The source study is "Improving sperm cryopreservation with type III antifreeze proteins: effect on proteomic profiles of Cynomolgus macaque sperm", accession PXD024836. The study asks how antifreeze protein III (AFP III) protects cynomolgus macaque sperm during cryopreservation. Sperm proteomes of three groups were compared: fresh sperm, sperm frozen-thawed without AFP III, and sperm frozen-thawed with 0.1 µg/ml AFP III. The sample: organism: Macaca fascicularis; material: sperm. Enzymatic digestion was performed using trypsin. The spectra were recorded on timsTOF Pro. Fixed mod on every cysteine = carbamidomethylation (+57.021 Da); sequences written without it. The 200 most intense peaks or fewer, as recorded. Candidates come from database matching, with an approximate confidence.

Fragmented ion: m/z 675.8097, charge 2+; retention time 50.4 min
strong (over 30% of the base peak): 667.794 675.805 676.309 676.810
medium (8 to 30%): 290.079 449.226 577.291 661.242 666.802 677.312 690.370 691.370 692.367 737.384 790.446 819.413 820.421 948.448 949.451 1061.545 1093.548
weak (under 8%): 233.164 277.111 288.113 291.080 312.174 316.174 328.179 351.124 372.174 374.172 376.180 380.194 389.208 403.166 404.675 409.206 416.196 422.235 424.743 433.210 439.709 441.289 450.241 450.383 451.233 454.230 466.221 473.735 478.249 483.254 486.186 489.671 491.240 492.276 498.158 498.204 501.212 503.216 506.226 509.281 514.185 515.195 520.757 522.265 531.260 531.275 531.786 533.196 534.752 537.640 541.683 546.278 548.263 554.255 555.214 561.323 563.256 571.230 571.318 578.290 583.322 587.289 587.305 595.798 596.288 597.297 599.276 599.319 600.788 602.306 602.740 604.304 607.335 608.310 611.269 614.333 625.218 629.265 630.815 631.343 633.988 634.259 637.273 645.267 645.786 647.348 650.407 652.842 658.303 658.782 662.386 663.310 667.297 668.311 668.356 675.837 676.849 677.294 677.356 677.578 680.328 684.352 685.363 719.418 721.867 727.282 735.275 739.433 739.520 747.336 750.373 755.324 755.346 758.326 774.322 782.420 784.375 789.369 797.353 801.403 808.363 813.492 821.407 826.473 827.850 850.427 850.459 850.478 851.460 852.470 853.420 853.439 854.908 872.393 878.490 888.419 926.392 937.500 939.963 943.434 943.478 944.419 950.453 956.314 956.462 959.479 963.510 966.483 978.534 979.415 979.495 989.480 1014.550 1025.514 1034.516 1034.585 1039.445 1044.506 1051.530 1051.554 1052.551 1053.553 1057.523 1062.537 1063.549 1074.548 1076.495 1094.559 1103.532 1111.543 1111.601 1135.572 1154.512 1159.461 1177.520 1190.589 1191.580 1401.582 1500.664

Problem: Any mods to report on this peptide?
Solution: No, nothing to report.

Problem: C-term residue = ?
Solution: Arginine, written R.

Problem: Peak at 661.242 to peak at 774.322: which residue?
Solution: Measured gap 113.080 versus residue mass 113.084: a match to leucine or isoleucine (L/I).

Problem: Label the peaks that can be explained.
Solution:
- 312.174: y2 +HR
- 449.226: y3 +H
- 577.291: y4 +Q
- 690.370: y5 +L
- 819.413: y6 +E
- 948.448: y7 +E
- 1061.545: y8 +L
- 531.275: y8 2+
- 1190.589: y9 +E
- 595.798: y9 2+
- 290.079: b2 +CE
- 403.166: b3 +L
- 661.242: b5 +EE
- 774.322: b6 +L
- 1039.445: b8 +QH
- 801.403: y6-H2O
- 466.221: y7-NH3 2+
- 1044.506: y8-NH3
- 522.265: y8-H2O 2+
- 587.289: y9-NH3 2+
- 514.185: b4-H2O
- 1159.461: b9-NH3
- 666.802: p-H2O 2+
- 675.805: p 2+
- 372.174: internal-ELE
- 501.212: internal-ELEE
- 578.290: y4 iso1
- 676.309: p 2+ iso1
- 676.810: p 2+ iso2
- 677.312: p 2+ iso3
- 691.370: y5 iso1
- 949.451: y7 iso1
- 950.453: y7 iso2

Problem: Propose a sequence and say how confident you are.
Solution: CELEELQHHR
Match confidence: very strong
Other candidates: -

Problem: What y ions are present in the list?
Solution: y2, y3, y4, y5, y6, y7, y8 and y9.

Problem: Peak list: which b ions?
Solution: b2, b3, b5, b6 and b8.

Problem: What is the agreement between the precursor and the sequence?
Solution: The theoretical value, m/z 675.8146, yields a relative error of -7.2 ppm.